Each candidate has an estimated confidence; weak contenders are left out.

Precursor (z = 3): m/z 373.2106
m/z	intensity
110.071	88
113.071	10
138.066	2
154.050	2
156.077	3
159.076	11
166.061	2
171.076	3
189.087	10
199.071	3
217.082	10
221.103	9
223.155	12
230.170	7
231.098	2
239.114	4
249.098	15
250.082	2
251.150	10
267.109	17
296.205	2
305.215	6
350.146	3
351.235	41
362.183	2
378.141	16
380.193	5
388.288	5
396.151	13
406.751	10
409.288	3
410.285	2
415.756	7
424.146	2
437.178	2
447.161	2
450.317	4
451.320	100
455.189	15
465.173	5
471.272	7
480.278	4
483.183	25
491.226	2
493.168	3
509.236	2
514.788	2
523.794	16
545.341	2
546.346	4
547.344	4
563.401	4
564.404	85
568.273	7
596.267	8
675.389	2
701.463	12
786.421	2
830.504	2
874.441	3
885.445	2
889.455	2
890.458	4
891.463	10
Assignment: [+42.0106]-DTSHAIK[+304.2071]
Reliability: 0.80
Could also be: none in contention
Precursor neutral mass: 1116.610 Da
Fragment ions: y1 at 451.32, imm. H at 110.07, y2 at 564.40, b4 at 483.18, a4 at 455.19, internal TS at 189.09, cleaved tag at 305.22, b4-H2O at 465.17, internal TS-H2O at 171.08, a2 at 231.10

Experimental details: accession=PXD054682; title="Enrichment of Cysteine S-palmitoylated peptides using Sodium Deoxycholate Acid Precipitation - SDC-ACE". The study's record names Acyrthosiphon pisum and Mus musculus. Conditions of this sample: material: tissue membrane protein fraction (pooled TMT mix of six tissues); tmt channels: kidney, heart, brain, liver, brown adipose tissue, white adipose tissue (2 replicates each), tissue mixture; extract: SDC-ACE enriched de-palmitoylated peptides; method: TMTpro labelling, high pH RP fractionation, Orbitrap Exploris 480, HCD; fraction: high pH fraction 04. enzyme=trypsin. Precursors were fragmented using HCD.